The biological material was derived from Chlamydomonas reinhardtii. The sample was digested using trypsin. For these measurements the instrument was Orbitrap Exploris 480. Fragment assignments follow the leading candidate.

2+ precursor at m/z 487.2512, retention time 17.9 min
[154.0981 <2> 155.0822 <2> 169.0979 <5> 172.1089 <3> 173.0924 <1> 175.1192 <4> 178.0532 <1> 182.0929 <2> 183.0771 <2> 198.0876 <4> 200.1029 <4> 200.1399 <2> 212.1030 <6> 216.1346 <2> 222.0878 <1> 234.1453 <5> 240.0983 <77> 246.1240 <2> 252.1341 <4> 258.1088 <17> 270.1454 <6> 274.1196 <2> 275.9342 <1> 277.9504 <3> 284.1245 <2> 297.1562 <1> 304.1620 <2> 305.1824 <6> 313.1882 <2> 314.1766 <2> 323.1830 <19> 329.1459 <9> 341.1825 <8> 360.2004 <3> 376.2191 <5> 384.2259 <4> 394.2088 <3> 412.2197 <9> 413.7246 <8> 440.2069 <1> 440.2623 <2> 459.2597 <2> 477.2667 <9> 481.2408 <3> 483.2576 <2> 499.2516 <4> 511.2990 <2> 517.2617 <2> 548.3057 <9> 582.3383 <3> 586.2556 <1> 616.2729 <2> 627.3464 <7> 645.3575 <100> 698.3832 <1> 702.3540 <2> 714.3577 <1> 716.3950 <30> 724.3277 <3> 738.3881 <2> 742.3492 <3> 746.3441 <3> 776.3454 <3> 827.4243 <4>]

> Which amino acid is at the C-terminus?
Lysine, i.e. K.

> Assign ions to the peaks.
155.08 -> int. AT-H2O, 169.10 -> int. AP, 172.11 -> int. QA-CO, 173.09 -> int. AT, 200.10 -> int. QA, 216.13 -> y(2)-H2O, 234.15 -> y(2), 240.10 -> b(2)-H2O, 252.13 -> int. PAT-H2O, 258.11 -> b(2), 270.15 -> int. PAT, 297.16 -> int. QAP, 305.18 -> y(3), 314.18 -> y(7)-H2O++, 323.18 -> y(7)++, 329.15 -> b(3), 341.18 -> int. APAT, 376.22 -> y(4), 412.22 -> int. PATAA, 413.72 -> y(9)-H2O++, 459.26 -> y(5)-H2O, 477.27 -> y(5), 499.25 -> int. PATAAS, 548.31 -> y(6), 627.35 -> y(7)-H2O, 645.36 -> y(7), 698.38 -> y(8)-H2O, 716.40 -> y(8), 827.42 -> y(9)-NH3

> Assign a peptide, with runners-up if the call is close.
(ac)-SQAPATAASK
Confidence in the match: high

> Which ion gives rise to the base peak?
m/z 645.3575 is identified as y(7), representing the last 7 residues (PATAASK), charge 1+.

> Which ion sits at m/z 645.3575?
m/z 645.3575, ion y(7), the last 7 residues (PATAASK), charge 1+.

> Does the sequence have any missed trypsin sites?
Zero missed sites.